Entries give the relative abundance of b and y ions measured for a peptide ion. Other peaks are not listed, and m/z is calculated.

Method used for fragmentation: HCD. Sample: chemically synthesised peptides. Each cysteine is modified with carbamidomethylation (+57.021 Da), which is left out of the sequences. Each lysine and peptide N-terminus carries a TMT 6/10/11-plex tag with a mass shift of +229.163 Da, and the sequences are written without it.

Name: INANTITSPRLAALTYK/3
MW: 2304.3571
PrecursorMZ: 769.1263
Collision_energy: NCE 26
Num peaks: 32
343.254 48 b1
376.276 37 y1
457.297 24 b2
528.334 13 b3
539.339 29 y2
631.395 16 y9++
640.387 43 y3
642.377 19 b4
649.375 27 b10++
674.911 11 y10++
705.917 5 b11++
725.435 17 y11++
741.435 4 b12++
743.425 31 b5
753.471 27 y4
776.954 9 b13++
781.977 11 y12++
824.508 28 y5
832.501 12 y13++
833.496 10 b14++
856.509 32 b6
884.020 13 b15++
889.522 24 y14++
895.545 29 y6
925.041 22 y15++
957.557 27 b7
965.552 9 b16++
982.062 100 y16++
1008.629 20 y7
1044.589 34 b8
1261.783 3 y9
1449.863 5 y11

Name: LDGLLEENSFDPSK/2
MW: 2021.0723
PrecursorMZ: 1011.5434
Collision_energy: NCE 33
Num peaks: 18
343.254 8 b1
376.276 15 y1
458.281 24 b2
463.308 2 y2
515.303 8 b3
560.361 100 y3
628.387 12 b4
675.387 4 y4
741.471 11 b5
822.456 2 y5
870.513 9 b6
909.488 2 y6
999.556 5 b7
1023.531 4 y7
1113.599 2 b8
1281.616 1 y9
1462.726 20 b11
1564.806 2 y12

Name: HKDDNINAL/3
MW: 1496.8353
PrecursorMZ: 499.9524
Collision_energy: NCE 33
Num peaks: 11
132.102 13 y1
203.139 10 y2
317.182 2 y3
362.747 2 b2++
367.229 2 b1
420.261 5 b3++
477.774 19 b4++
534.796 100 b5++
591.338 41 b6++
648.359 71 b7++
683.878 18 b8++

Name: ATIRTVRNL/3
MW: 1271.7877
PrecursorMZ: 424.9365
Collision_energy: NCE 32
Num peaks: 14
132.102 10 y1
246.145 4 y2
301.207 18 b1
301.685 2 y5++
336.224 34 b4++
379.735 6 y6++
386.748 17 b5++
402.255 100 b2
436.277 33 y7++
486.801 7 y8++
501.314 25 y4
514.332 9 b7++
515.339 18 b3
602.362 30 y5

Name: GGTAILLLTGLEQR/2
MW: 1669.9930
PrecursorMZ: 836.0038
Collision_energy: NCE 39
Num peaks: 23
175.119 41 y1
287.192 11 b1
303.178 79 y2
344.213 13 b2
445.261 32 b3
516.298 71 b4
602.326 13 y5
629.382 85 b5
703.373 14 y6
742.466 100 b6
816.457 22 y7
855.550 67 b7
929.541 26 y8
968.634 24 b8
1042.625 35 y9
1069.682 12 b9
1126.703 8 b10
1155.710 20 y10
1226.747 13 y11
1327.794 6 y12
1368.830 9 b12
1384.816 9 y13
1496.889 10 b13

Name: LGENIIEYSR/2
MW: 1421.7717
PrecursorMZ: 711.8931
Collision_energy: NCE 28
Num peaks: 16
175.119 65 y1
262.151 17 y2
343.254 83 b1
400.276 13 b2
425.214 100 y3
529.318 35 b3
554.257 9 y4
643.361 26 b4
667.341 17 y5
756.445 52 b5
780.425 9 y6
869.529 39 b6
894.468 22 y7
998.572 87 b7
1080.532 61 y9
1248.667 22 b9

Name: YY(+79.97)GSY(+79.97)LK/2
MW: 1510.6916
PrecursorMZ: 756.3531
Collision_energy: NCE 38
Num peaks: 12
376.276 100 y1
393.234 75 b1
489.360 28 y2
636.263 35 b2
693.285 9 b3
732.389 9 y3
780.317 7 b4
819.422 8 y4
876.443 21 y5
1023.346 7 b5
1119.473 8 y6
1136.430 9 b6

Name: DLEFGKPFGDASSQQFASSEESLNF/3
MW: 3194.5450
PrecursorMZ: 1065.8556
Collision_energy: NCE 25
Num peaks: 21
166.086 7 y1
280.129 45 y2
393.213 9 y3
574.839 70 b6++
587.324 7 b3
696.900 28 b8++
725.411 9 b9++
782.924 23 b10++
791.414 25 b5
818.443 28 b11++
861.959 25 b12++
905.475 16 b13++
969.504 41 b14++
1033.533 67 b15++
1107.068 74 b16++
1142.586 100 b17++
1186.102 35 b18++
1229.618 20 b19++
1294.140 23 b20++
1358.661 19 b21++
1402.177 14 b22++

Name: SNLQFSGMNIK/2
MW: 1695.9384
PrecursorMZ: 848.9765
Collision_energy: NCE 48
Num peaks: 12
317.202 55 b1
376.276 42 y1
431.245 100 b2
489.360 12 y2
544.329 43 b3
603.403 9 y3
672.388 42 b4
791.465 12 y5
819.456 9 b5
878.497 5 y6
906.488 7 b6
963.510 9 b7

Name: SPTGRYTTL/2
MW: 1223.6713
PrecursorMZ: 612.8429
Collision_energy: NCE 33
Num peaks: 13
132.102 5 y1
233.150 29 y2
317.202 100 b1
334.197 4 y3
364.716 32 b5++
446.248 8 b6++
496.772 9 b7++
515.303 13 b3
547.296 25 b8++
572.324 8 b4
710.383 4 y6
811.431 3 y7
908.484 78 y8

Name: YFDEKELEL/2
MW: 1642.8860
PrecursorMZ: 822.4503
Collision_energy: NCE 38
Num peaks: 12
393.234 57 b1
540.302 20 b2
571.318 19 b5++
635.840 90 b6++
655.329 100 b3
692.382 48 b7++
756.903 67 b8++
784.371 26 b4
860.529 22 y5
989.572 40 y6
1104.599 16 y7
1251.667 21 y8

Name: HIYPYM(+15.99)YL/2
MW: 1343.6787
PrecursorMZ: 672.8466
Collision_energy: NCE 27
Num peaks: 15
295.165 28 y2
367.229 7 b1
370.718 11 b4++
442.201 12 y3
452.250 41 b5++
480.313 20 b2
525.768 100 b6++
605.264 1 y4
607.299 12 b7++
643.377 83 b3
702.317 19 y5
740.429 2 b4
865.380 4 y6
903.493 18 b5
1050.528 17 b6